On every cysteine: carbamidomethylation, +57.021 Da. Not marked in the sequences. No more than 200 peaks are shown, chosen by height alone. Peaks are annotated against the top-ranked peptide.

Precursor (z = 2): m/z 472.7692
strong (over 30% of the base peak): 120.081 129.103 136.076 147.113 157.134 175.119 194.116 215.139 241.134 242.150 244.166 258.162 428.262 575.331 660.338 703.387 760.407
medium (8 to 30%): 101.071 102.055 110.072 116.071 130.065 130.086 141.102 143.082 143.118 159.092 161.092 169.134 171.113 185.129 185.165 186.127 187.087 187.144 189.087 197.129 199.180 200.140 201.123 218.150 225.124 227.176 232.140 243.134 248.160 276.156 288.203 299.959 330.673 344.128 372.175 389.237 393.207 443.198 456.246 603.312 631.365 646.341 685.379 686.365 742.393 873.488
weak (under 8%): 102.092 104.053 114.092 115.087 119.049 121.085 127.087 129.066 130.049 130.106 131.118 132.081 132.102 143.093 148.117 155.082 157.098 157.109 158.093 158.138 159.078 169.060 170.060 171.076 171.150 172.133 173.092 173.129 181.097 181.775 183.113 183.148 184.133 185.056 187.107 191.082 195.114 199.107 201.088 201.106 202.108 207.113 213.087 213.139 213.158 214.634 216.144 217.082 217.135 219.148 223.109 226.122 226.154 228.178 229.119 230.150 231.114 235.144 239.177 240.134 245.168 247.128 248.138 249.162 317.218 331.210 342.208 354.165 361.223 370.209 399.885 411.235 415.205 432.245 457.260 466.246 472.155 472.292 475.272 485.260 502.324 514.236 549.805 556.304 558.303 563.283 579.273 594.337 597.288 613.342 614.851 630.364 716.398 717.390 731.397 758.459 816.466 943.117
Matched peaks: 102.055: imm. E | 129.103: y1-H2O+ | 130.086: y1-NH3+ | 147.113: y1+ | 148.117: y1+ iso1 | 157.134: a2+ | 158.138: a2+ iso1 | 185.129: b2+ | 276.156: y2+ | 389.237: y3+ | 502.324: y4+ | 556.304: b5+ | 631.365: y5+ | 742.393: y6-H2O+ | 760.407: y6+ | 873.488: y7+
Call: ALEELLEK
Confidence in the match: 98%
Could also be: none
PTMs: none; Precursor mass error: +1.3 ppm; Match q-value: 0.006; Precursor neutral mass: 943.524 Da; Order not shown by the fragments: none

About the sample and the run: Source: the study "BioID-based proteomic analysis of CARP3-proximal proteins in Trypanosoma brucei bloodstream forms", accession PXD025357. Origin (species): Trypanosoma brucei. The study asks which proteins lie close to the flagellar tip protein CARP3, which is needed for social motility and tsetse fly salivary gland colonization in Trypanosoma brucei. Proteolysis: trypsin. Mass spectrometer: Q Exactive. The peak lists were processed by MaxQuant, which moves fragments of known charge to their 1+ m/z.